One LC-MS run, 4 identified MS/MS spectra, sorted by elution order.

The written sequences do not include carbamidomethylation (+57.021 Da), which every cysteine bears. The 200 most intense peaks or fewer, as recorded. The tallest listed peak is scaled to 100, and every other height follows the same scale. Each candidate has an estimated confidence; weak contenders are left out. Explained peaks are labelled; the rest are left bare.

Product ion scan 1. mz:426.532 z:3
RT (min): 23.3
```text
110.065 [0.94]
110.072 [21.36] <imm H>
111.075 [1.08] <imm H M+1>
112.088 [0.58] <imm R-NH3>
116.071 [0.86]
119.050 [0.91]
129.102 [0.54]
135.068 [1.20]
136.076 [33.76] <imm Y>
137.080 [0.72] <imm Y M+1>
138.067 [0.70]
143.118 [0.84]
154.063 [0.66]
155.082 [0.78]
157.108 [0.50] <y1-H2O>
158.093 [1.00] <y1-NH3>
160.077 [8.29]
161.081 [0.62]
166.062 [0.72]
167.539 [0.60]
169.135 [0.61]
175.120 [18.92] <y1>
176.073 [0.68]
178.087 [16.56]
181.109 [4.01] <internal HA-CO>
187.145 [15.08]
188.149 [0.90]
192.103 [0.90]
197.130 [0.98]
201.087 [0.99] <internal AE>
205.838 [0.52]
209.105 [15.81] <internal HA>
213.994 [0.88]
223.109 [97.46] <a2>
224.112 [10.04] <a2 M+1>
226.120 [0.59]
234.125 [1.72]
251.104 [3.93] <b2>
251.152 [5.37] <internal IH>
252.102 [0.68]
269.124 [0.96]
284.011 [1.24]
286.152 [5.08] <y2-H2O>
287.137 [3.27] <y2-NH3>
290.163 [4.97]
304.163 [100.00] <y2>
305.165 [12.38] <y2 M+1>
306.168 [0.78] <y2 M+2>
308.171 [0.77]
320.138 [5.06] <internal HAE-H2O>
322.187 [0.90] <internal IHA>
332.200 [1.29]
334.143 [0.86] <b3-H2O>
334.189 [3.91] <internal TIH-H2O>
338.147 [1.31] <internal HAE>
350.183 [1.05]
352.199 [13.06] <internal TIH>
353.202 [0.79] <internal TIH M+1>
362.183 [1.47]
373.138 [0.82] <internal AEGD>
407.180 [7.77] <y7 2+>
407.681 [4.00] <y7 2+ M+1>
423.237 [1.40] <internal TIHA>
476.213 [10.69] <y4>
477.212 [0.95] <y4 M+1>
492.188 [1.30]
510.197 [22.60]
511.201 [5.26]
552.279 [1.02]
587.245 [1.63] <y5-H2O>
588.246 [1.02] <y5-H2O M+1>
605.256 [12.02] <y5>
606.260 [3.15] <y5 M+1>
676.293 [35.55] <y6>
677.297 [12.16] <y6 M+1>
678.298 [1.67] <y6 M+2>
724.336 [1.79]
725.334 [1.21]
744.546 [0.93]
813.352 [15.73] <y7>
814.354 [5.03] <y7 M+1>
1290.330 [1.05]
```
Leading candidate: SYTIHAEGDER
How sure: secure, 99%
Modified residues: none | Share of listed intensity explained: 82% | Protein: Malonate--CoA ligase ACSF3, mitochondrial (ACSF3, Q4G176) | Measured neutral mass: 1276.574 Da

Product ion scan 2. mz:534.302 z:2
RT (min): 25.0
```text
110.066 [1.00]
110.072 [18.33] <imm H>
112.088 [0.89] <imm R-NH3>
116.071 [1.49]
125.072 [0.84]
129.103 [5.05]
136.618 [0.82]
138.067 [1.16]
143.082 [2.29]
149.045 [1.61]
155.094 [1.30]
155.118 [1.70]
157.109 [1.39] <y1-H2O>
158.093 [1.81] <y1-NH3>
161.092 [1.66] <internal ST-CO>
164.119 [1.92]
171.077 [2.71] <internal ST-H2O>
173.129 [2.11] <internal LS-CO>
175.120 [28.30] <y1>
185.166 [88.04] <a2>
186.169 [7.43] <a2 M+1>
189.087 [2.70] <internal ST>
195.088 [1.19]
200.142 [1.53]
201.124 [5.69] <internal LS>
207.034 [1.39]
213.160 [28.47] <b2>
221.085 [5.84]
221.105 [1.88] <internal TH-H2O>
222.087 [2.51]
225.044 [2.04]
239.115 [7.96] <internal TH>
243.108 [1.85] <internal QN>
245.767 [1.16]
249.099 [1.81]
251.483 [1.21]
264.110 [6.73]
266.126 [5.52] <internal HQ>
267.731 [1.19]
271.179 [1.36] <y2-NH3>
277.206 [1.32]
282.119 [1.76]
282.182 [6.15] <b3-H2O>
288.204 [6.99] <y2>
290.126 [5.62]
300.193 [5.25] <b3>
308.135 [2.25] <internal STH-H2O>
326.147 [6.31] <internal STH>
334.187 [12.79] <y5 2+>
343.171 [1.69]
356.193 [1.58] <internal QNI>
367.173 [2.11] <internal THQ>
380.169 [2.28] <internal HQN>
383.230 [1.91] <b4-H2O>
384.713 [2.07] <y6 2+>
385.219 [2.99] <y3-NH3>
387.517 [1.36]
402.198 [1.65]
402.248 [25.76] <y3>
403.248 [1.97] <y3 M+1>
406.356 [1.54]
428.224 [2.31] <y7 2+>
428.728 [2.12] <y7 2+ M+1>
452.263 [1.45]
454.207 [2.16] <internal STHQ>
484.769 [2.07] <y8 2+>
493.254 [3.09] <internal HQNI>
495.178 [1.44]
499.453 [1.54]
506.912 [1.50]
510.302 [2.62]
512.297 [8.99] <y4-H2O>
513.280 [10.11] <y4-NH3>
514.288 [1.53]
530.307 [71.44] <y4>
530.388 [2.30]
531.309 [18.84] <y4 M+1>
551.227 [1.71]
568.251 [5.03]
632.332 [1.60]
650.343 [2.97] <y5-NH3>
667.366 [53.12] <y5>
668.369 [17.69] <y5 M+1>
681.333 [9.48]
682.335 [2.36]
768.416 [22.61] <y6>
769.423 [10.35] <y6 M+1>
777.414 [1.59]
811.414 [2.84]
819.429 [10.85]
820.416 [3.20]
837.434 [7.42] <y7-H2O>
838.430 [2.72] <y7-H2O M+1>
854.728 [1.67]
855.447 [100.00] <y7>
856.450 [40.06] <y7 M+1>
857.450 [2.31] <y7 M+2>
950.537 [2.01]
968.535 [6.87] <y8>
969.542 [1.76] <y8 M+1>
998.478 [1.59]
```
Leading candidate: VLSTHQNIR
How sure: secure, 99%
Modified residues: none | Share of listed intensity explained: 85% | Protein: Malonate--CoA ligase ACSF3, mitochondrial (ACSF3, Q4G176) | Measured neutral mass: 1066.589 Da

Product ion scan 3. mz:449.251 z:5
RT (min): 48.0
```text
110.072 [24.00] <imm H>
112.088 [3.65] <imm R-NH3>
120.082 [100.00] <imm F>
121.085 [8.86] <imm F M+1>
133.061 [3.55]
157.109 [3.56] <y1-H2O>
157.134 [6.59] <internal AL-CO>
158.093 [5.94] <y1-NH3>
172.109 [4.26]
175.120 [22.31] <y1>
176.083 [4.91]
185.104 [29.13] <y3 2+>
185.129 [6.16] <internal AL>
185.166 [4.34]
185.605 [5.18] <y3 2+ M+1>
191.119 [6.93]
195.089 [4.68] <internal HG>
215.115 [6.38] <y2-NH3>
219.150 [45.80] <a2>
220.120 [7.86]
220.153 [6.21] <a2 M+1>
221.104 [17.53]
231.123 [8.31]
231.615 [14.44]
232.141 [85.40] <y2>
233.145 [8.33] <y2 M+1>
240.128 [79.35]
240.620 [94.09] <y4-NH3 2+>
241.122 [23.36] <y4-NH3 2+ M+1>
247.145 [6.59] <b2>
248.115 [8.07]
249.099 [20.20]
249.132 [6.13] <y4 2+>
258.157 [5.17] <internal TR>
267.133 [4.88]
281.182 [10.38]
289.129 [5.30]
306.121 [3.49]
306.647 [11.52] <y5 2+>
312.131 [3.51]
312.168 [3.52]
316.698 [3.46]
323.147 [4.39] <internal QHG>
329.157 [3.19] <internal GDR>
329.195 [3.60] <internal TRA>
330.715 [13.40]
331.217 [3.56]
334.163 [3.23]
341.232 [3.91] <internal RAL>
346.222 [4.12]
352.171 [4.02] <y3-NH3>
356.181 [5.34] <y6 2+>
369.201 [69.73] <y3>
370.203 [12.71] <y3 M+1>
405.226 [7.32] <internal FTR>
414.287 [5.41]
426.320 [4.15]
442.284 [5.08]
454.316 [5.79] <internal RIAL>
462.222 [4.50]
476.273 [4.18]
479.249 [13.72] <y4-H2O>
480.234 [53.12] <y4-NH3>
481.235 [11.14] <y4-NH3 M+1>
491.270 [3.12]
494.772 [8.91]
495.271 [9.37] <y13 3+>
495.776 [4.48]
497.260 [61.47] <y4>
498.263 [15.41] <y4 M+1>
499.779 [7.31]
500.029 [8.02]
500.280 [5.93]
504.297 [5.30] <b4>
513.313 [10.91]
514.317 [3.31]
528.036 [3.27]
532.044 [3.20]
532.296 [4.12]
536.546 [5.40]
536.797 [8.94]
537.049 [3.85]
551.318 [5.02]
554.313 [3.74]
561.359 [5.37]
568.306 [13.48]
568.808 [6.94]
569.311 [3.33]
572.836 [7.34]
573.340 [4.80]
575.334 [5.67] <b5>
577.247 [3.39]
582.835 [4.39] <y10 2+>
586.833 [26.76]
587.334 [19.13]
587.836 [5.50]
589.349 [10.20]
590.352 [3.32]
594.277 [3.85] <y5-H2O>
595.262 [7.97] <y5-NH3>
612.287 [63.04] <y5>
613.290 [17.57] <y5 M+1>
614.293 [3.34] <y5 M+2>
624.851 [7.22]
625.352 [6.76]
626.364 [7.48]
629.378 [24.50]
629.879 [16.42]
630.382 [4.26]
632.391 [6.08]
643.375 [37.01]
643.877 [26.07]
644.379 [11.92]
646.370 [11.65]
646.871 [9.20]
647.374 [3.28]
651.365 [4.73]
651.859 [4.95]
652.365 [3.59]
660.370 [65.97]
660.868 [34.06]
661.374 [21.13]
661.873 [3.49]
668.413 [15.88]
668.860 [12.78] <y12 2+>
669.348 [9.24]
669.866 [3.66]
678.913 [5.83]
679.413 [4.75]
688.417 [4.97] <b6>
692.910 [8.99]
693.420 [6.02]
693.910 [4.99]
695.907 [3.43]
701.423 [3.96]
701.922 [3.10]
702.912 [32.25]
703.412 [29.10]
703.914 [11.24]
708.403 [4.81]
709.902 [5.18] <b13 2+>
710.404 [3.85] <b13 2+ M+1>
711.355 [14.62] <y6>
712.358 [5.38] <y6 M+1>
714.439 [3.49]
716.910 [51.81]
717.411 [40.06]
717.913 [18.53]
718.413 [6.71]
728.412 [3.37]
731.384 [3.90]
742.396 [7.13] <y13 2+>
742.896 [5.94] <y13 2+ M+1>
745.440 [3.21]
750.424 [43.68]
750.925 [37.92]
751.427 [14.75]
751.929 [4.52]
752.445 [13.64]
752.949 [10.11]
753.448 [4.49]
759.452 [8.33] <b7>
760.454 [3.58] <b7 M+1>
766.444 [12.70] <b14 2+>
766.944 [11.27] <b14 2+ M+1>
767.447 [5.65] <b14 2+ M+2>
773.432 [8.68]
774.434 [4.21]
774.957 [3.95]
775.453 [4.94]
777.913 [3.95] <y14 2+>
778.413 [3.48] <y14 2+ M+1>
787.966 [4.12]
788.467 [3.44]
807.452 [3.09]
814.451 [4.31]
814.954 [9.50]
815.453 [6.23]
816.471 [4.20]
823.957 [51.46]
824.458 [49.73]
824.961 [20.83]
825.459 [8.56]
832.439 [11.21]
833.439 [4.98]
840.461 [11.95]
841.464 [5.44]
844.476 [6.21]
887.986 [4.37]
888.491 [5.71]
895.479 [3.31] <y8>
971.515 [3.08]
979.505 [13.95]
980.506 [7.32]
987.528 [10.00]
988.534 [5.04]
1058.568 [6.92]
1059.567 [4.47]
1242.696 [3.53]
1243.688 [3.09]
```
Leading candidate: VFTRALAFGDRIALVDQHGR
How sure: secure, 99%
Modified residues: none | Share of listed intensity explained: 41% | Protein: Malonate--CoA ligase ACSF3, mitochondrial (ACSF3, Q4G176) | Measured neutral mass: 2241.219 Da

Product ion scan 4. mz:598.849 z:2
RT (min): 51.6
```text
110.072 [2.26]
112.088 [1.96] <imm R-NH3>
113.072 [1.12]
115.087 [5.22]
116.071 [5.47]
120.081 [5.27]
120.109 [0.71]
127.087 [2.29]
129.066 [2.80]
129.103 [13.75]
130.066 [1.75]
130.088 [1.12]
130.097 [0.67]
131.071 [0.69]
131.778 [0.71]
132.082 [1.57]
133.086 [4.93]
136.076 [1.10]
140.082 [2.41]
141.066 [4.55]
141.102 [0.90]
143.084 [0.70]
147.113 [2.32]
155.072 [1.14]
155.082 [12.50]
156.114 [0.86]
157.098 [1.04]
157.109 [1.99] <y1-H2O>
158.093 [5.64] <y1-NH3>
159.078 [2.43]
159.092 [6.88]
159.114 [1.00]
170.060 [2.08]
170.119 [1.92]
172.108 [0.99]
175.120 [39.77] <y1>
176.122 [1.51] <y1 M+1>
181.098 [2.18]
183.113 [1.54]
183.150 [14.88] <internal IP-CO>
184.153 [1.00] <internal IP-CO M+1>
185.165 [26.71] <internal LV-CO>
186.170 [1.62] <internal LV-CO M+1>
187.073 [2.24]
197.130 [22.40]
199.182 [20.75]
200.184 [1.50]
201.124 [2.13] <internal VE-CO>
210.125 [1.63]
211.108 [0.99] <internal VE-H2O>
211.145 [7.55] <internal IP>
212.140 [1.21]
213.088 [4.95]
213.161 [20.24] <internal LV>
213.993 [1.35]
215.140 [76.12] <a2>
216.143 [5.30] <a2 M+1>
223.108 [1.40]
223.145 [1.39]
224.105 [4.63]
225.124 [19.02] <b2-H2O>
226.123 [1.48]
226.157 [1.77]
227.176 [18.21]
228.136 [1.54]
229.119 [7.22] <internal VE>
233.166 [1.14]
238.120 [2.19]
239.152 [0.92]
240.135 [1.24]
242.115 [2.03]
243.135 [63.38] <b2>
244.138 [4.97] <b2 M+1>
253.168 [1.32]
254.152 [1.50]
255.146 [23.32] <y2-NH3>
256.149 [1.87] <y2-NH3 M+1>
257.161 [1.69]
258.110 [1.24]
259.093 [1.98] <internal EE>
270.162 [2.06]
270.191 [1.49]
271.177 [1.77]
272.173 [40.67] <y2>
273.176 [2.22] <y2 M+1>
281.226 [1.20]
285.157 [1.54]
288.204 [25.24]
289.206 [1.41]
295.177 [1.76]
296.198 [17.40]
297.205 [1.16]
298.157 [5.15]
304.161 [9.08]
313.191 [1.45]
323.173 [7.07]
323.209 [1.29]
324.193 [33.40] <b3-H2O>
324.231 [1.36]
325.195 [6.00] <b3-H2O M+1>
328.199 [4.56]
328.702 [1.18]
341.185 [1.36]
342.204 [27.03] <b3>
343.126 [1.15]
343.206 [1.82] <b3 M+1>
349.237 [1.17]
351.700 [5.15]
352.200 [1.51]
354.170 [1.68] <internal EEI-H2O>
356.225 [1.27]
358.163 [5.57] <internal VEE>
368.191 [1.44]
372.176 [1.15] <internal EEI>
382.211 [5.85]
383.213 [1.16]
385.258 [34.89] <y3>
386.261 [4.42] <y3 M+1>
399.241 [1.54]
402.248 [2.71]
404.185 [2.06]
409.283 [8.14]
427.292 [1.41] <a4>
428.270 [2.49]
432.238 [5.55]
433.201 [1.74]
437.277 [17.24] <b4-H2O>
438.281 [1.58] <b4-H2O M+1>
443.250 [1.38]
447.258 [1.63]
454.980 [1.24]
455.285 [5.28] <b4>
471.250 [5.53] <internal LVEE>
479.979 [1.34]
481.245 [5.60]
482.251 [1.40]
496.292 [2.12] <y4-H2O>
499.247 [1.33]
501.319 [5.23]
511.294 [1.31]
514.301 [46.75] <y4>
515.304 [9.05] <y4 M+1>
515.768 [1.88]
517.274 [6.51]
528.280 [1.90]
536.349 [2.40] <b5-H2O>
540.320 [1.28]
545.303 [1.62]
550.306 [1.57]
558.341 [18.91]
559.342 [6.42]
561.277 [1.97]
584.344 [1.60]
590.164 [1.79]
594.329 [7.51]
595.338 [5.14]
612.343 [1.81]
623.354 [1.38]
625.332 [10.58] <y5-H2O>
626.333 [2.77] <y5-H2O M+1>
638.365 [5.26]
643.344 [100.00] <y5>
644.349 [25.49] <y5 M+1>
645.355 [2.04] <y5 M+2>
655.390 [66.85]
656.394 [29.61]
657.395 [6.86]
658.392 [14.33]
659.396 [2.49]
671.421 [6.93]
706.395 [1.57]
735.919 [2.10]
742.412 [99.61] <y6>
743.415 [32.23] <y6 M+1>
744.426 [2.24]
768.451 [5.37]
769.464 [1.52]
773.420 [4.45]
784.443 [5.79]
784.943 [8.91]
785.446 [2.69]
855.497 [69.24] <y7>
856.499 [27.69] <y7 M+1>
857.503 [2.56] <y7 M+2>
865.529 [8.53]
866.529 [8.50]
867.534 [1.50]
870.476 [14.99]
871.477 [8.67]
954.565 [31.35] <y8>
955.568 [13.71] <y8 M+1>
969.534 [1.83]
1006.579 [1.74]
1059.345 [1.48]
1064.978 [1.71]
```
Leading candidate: ELVLVEEIPR
How sure: secure, 99%
Modified residues: none | Share of listed intensity explained: 61% | Protein: Malonate--CoA ligase ACSF3, mitochondrial (ACSF3, Q4G176) | Measured neutral mass: 1195.683 Da

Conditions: The material is from Homo sapiens. The method of fragmentation was HCD.